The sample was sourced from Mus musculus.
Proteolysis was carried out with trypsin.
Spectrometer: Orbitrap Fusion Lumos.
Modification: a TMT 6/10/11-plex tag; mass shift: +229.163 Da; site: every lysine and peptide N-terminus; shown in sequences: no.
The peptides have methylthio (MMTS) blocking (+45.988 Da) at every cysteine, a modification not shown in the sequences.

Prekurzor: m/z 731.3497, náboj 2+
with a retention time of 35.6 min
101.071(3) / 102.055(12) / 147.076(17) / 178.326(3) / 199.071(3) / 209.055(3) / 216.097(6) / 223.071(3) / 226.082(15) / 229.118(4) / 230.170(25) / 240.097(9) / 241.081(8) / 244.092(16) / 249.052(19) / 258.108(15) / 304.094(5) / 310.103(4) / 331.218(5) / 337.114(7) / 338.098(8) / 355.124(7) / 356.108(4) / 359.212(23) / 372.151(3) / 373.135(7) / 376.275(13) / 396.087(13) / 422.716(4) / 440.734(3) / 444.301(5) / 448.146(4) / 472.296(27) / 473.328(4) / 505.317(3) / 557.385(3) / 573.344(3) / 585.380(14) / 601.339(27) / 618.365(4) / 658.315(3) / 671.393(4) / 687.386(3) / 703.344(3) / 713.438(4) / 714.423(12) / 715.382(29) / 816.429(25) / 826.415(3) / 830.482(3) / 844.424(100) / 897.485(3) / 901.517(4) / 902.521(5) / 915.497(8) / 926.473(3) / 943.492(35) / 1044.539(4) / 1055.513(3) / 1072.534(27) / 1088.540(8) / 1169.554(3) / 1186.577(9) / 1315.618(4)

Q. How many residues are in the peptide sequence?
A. The peptide is 10 residues long.

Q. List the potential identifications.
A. ELENEVENEQ
Reliability: high, 99%

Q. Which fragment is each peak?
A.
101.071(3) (imm. Q) / 102.055(12) (imm. E) / 147.076(17) (y1) / 178.326(3) (unknown) / 199.071(3) (unknown) / 209.055(3) (unknown) / 216.097(6) (int(EN-CO)) / 223.071(3) (unknown) / 226.082(15) (int(EN-H2O)) / 229.118(4) (int(EV)) / 230.170(25) (whole tag) / 240.097(9) (unknown) / 241.081(8) (unknown) / 244.092(16) (int(EN)) / 249.052(19) (unknown) / 258.108(15) (y2-H2O) / 304.094(5) (unknown) / 310.103(4) (unknown) / 331.218(5) (a1) / 337.114(7) (unknown) / 338.098(8) (unknown) / 355.124(7) (unknown) / 356.108(4) (unknown) / 359.212(23) (b1) / 372.151(3) (y3-H2O) / 373.135(7) (y3-NH3) / 376.275(13) (unknown) / 396.087(13) (unknown) / 422.716(4) (unknown) / 440.734(3) (unknown) / 444.301(5) (a2) / 448.146(4) (unknown) / 472.296(27) (b2) / 473.328(4) (unknown) / 505.317(3) (unknown) / 557.385(3) (unknown) / 573.344(3) (a3) / 585.380(14) (unknown) / 601.339(27) (b3) / 618.365(4) (unknown) / 658.315(3) (unknown) / 671.393(4) (unknown) / 687.386(3) (a4) / 703.344(3) (unknown) / 713.438(4) (unknown) / 714.423(12) (unknown) / 715.382(29) (b4) / 816.429(25) (a5) / 826.415(3) (b5-H2O) / 830.482(3) (unknown) / 844.424(100) (b5) / 897.485(3) (unknown) / 901.517(4) (unknown) / 902.521(5) (unknown) / 915.497(8) (a6) / 926.473(3) (b6-NH3) / 943.492(35) (b6) / 1044.539(4) (a7) / 1055.513(3) (b7-NH3) / 1072.534(27) (b7) / 1088.540(8) (unknown) / 1169.554(3) (b8-NH3) / 1186.577(9) (b8) / 1315.618(4) (b9)

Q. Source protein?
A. Myosin-4 (Myh4, Q5SX39), residues 1825 to 1834; the same sequence is also encoded elsewhere (other genes: 1).

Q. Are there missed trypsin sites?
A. Missed cleavages: none.

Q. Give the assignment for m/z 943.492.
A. m/z 943.492 is due to b6, that is, the first 6 residues (ELENEV), charge 1+.